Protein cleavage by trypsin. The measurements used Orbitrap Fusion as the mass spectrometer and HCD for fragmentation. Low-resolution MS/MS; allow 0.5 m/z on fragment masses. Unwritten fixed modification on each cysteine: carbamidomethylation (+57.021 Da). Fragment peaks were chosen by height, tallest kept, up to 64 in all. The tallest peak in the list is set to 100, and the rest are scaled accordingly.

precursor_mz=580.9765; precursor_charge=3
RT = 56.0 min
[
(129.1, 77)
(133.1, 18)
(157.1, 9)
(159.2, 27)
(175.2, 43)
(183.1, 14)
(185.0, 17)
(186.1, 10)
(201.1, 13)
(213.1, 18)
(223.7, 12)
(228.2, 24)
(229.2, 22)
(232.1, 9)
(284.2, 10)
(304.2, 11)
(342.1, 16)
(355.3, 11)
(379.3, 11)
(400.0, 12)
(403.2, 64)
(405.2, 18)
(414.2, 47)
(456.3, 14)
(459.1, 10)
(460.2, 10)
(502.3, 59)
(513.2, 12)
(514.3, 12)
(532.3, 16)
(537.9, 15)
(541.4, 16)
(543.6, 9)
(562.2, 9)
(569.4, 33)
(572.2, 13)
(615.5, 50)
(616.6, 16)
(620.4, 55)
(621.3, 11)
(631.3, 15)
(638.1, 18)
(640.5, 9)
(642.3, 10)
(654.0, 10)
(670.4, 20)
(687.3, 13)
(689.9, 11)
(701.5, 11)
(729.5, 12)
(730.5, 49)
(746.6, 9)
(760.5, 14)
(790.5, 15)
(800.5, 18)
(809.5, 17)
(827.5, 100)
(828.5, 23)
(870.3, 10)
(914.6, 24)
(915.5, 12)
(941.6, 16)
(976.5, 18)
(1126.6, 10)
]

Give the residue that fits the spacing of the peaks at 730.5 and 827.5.
Peak-to-peak difference 97.0; matches proline (P), residue mass 97.1.

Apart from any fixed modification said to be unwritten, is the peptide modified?
No, there is none to report.

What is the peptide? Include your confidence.
1. KVPMICANPDLVVER 99%

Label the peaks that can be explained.
175.2 = y1; 228.2 = b2; 304.2 = y2; 403.2 = y3; 414.2 = y7^2+; 456.3 = b4; 502.3 = y4; 541.4 = a5; 569.4 = b5; 615.5 = y5; 616.6 = y5 isotope; 620.4 = b11^2+; 729.5 = b6; 730.5 = y6; 800.5 = b7; 827.5 = y7; 828.5 = y7 isotope; 914.6 = b8; 915.5 = b8 isotope; 941.6 = y8; 1126.6 = b10

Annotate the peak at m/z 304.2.
The signal at m/z 304.2 is annotated y2: the last 2 residues (ER), charge 1+.